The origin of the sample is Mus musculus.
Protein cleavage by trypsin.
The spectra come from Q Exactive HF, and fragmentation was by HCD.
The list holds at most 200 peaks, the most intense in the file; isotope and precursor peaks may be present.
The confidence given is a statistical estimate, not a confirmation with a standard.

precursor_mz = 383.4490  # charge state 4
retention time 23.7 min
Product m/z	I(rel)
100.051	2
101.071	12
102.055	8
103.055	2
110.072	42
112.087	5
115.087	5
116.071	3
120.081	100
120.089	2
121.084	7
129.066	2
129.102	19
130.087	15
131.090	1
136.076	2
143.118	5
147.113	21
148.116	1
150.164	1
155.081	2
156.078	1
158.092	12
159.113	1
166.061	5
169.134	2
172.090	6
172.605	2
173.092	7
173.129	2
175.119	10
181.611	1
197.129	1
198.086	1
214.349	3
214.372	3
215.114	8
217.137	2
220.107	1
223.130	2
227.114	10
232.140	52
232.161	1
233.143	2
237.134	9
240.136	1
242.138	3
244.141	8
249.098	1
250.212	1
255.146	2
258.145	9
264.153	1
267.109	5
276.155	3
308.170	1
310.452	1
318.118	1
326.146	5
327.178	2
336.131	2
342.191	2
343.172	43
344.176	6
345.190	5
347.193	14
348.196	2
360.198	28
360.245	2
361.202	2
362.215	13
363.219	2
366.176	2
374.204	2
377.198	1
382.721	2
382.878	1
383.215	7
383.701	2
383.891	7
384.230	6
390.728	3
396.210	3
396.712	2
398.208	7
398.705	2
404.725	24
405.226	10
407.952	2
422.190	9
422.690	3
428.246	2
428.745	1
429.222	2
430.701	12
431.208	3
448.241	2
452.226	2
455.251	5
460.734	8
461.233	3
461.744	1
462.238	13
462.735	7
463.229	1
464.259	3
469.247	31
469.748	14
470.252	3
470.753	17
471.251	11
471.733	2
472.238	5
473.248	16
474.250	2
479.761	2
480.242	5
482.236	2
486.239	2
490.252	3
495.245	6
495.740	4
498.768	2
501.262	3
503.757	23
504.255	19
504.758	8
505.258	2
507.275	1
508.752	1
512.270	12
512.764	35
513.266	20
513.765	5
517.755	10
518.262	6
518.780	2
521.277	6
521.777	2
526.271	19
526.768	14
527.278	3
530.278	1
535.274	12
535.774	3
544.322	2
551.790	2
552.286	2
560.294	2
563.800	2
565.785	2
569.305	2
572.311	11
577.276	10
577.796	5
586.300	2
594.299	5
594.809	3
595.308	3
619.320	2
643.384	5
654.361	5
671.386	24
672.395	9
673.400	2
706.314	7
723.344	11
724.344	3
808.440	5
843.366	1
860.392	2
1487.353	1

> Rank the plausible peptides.
#1 SRTQVVHESFQGR - 0.99

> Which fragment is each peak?
175.12 (y1+) | 232.14 (y2+) | 360.20 (y3+) | 507.28 (y4+) | 594.30 (y5+) | 723.34 (y6+) | 860.39 (y7+) | 430.70 (y7++) | 480.24 (y8++) | 396.21 (y10+++) | 244.14 (b2+) | 345.19 (b3+) | 473.25 (b4+) | 572.31 (b5+) | 671.39 (b6+) | 808.44 (b7+) | 404.73 (b7++) | 469.25 (b8++) | 512.76 (b9++) | 586.30 (b10++) | 158.09 (y1-NH3+) | 215.11 (y2-NH3+) | 342.19 (y3-H2O+) | 343.17 (y3-NH3+) | 172.09 (y3-NH3++) | 577.28 (y5-NH3+) | 706.31 (y6-NH3+) | 843.37 (y7-NH3+) | 422.19 (y7-NH3++) | 471.73 (y8-NH3++) | 227.11 (b2-NH3+) | 327.18 (b3-H2O+) | 654.36 (b6-NH3+) | 460.73 (b8-NH3++) | 503.76 (b9-H2O++) | 544.32 (a5+) | 237.13 (internal VH) | 249.10 (internal HE-H2O) | 267.11 (internal HE) | 366.18 (internal VHE) | 464.26 (internal QVVH) | 101.07 (imm(Q)) | 102.06 (imm(E)) | 110.07 (imm(H)) | 112.09 (imm(R-NH3)) | 120.08 (imm(F)) | 121.08 (imm(F) isotope) | 233.14 (y2+ isotope) | 344.18 (y3-NH3+ isotope) | 361.20 (y3+ isotope) | 405.23 (b7++ isotope) | 422.69 (y7-NH3++ isotope) | 461.23 (b8-NH3++ isotope) | 469.75 (b8++ isotope) | 470.25 (b8++ 2nd isotope) | 474.25 (b4+ isotope) | 504.26 (b9-H2O++ isotope) | 504.76 (b9-H2O++ 2nd isotope) | 505.26 (b9-H2O++ 3rd isotope) | 513.27 (b9++ isotope) | 513.77 (b9++ 2nd isotope) | 595.31 (y5+ isotope) | 672.40 (b6+ isotope) | 673.40 (b6+ 2nd isotope) | 724.34 (y6+ isotope)

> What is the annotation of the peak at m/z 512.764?
Peak m/z 512.764 -> b9++: the first 9 residues (SRTQVVHES), charge 2+.

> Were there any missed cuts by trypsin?
1 altogether: after R2.

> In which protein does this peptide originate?
Myelin-associated glycoprotein (Mag, P20917), residues 76 to 88.

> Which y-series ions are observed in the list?
y1, y2, y3, y4, y5, y6, y7, y8 and y10.